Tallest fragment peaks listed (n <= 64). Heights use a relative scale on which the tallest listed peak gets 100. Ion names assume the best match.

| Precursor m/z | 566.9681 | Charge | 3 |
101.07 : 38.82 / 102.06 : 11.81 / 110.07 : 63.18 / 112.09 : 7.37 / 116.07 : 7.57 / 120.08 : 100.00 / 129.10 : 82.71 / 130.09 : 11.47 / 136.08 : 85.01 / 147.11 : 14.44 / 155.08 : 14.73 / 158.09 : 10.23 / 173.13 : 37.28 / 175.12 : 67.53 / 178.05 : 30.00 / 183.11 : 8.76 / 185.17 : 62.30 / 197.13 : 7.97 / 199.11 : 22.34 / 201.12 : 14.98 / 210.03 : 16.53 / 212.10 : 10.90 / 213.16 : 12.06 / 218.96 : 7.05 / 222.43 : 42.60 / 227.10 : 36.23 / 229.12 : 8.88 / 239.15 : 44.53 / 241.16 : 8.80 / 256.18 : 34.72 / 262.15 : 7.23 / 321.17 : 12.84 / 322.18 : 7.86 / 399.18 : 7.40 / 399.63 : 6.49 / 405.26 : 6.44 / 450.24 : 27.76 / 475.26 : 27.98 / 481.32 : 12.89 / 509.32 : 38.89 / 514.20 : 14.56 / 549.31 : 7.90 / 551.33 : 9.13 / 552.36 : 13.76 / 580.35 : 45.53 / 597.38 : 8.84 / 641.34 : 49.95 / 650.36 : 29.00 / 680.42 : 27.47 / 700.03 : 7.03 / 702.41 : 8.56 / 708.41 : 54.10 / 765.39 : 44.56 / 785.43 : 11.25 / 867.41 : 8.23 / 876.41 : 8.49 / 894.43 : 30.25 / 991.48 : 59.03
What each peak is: y1 (175.12), y2 (322.18), y3 (450.24), y4 (549.31), y5 (650.36), y6 (765.39), y7 (894.43), y8 (991.48), b2 (256.18), b5 (509.32), b6 (580.35), b7 (708.41), y1-NH3 (158.09), y7-H2O (876.41), b2-NH3 (239.15), b2-NH3++ (120.08), a5 (481.32), a6 (552.36), a7 (680.42), int(PG) (155.08), int(TV-CO) (173.13), int(TV-H2O) (183.11), int(PE-CO) (199.11), int(TV) (201.12), int(PE) (227.10), imm(Q) (101.07), imm(E) (102.06), imm(R-NH3) (112.09)
Putative peptide: VRPGVAQPEDTVQFR [very high]
Formula: C74H119N23O23
Calculated monoisotopic mass: 1697.8849 Da
Error: -1.4 ppm
Matched intensity: 57%
Protein match: Large ribosomal subunit protein uL23m (MRPL23, Q16540)
Taxon: Homo sapiens

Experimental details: Sampled organism(s): Homo sapiens. Sample details: material: colon tissue; method: LC-MS/MS, Q Exactive HF. Peptides were fragmented with HCD.